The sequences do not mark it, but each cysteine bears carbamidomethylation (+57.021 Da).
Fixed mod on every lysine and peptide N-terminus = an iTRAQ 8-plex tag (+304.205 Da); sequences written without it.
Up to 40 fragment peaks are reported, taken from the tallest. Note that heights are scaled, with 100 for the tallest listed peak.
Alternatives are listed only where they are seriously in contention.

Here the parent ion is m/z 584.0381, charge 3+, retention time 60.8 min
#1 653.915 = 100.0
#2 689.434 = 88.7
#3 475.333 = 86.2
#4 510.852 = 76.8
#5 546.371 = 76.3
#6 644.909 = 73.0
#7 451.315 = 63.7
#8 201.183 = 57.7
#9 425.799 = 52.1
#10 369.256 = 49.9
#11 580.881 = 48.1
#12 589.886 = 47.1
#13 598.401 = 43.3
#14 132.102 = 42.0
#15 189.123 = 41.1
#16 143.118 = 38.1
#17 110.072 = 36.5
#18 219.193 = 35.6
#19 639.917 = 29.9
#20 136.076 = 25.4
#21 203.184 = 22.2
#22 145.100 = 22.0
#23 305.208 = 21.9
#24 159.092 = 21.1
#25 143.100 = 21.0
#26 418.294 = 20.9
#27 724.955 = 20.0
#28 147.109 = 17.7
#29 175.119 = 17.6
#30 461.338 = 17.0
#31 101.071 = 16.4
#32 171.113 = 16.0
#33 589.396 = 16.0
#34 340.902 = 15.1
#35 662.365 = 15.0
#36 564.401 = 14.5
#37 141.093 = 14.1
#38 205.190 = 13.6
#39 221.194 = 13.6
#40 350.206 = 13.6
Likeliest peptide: KLVAASQAALGL, 99%
Modifications: only the fixed ones | Calculated monoisotopic mass: 1749.0974 Da | Mass error: -2.8 ppm | Explained intensity: 59% | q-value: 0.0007 | Protein match: Albumin (ALB, P02768) | Location: 598-609 | Taxon: Homo sapiens | Neutral mass: 1749.092 Da | Stretches of unproven order: none
Interpreted peaks:
#1 653.915 = 100.0 = b(7)^2
#2 689.434 = 88.7 = b(8)^2
#3 475.333 = 86.2 = b(3)^2
#4 510.852 = 76.8 = b(4)^2
#5 546.371 = 76.3 = b(5)^2
#6 644.909 = 73.0 = b(7)-H2O^2
#7 451.315 = 63.7 = ?
#8 201.183 = 57.7 = ?
#9 425.799 = 52.1 = b(2)^2
#10 369.256 = 49.9 = b(1)^2
#11 580.881 = 48.1 = b(6)-H2O^2
#12 589.886 = 47.1 = b(6)^2
#13 598.401 = 43.3 = ?
#14 132.102 = 42.0 = y(1)
#15 189.123 = 41.1 = y(2)
#16 143.118 = 38.1 = ?
#17 110.072 = 36.5 = ?
#18 219.193 = 35.6 = ?
#19 639.917 = 29.9 = ?
#20 136.076 = 25.4 = ?
#21 203.184 = 22.2 = ?
#22 145.100 = 22.0 = ?
#23 305.208 = 21.9 = cleaved tag
#24 159.092 = 21.1 = ?
#25 143.100 = 21.0 = ?
#26 418.294 = 20.9 = ?
#27 724.955 = 20.0 = b(9)^2
#28 147.109 = 17.7 = ?
#29 175.119 = 17.6 = ?
#30 461.338 = 17.0 = ?
#31 101.071 = 16.4 = Q immonium
#32 171.113 = 16.0 = y(2)-H2O
#33 589.396 = 16.0 = ?
#34 340.902 = 15.1 = ?
#35 662.365 = 15.0 = ?
#36 564.401 = 14.5 = ?
#37 141.093 = 14.1 = ?
#38 205.190 = 13.6 = ?
#39 221.194 = 13.6 = ?
#40 350.206 = 13.6 = ?

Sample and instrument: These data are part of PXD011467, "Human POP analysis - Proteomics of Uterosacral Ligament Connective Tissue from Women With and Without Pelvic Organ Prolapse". Sample organism: Homo sapiens. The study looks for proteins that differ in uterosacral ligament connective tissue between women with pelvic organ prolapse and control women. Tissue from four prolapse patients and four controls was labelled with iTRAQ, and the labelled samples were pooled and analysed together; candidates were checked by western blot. Sample details: material: uterosacral ligament connective tissue. The enzyme used for digestion was trypsin. The peptides were measured on Q Exactive.